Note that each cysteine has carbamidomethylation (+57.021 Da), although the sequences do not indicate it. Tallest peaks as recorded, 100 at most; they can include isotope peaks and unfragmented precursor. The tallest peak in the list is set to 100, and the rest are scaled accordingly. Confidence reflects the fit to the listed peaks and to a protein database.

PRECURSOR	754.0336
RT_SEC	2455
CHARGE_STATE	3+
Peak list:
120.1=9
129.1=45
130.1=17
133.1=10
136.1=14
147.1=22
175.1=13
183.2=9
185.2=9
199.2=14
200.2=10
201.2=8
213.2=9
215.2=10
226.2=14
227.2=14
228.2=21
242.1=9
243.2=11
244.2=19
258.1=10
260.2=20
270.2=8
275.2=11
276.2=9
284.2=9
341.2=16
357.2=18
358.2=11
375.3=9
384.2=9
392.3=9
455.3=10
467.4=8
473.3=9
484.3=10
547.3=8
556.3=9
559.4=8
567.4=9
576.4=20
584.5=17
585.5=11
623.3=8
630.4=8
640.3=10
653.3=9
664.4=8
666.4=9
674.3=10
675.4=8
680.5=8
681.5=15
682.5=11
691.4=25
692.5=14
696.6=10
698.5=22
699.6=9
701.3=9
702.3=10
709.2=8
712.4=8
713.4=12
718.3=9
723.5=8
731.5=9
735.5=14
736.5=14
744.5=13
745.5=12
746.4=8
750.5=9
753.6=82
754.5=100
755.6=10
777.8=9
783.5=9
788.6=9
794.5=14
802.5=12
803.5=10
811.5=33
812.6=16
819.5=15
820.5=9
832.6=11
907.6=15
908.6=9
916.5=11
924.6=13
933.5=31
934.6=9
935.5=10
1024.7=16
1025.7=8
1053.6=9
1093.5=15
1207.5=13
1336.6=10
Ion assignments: y1-H2O 129.1, y1 147.1, b2 or b4++ 228.2, y2 260.2, y3 375.3, b4 455.3, y8++ 467.4, y9++ 547.3, y5-NH3 559.4, b5-NH3 567.4, y5 576.4, b5 or b10++ 584.5, b11++ 664.4, b6-H2O 680.5, y6 691.4, y6 isotope 692.5, b6 698.5, b6 isotope 699.6, b12-H2O++ 712.4, a7 783.5, b7-NH3 794.5, b7 811.5, b7 isotope 812.6, y7 819.5, y7 isotope 820.5, b8-NH3 907.6, b8-NH3 isotope 908.6, b8 924.6, y8 933.5, y8 isotope 934.6, b9 1053.6, y9 1093.5, y10 1207.5, y11 1336.6
Proposed peptide: VKNLENIIENCNQDNSDLK
Confidence: 99%
PTMs: only the fixed ones
Molecular formula: C92H154N28O36S
Calculated monoisotopic mass: 2259.0801 Da
Intensity explained: 37%
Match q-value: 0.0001
Source protein: Rootletin-like coiled-coil domain-containing protein (A0A913X998)
Residues: 1425-1443
Taxon: Exaiptasia diaphana
Residues whose order the peaks leave open: V1-L4, E5-N6, N15-S16

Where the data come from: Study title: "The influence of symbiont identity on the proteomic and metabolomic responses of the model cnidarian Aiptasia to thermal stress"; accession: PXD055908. The sample analysed here came from Exaiptasia diaphana. Recorded for this sample: material: host tissue fraction (symbionts removed). Proteolytic enzyme: trypsin. The peptide ions were fragmented by HCD; the mass spectrometer was Orbitrap Fusion Lumos. Fragments were measured at unit resolution, so match them within 0.5 m/z.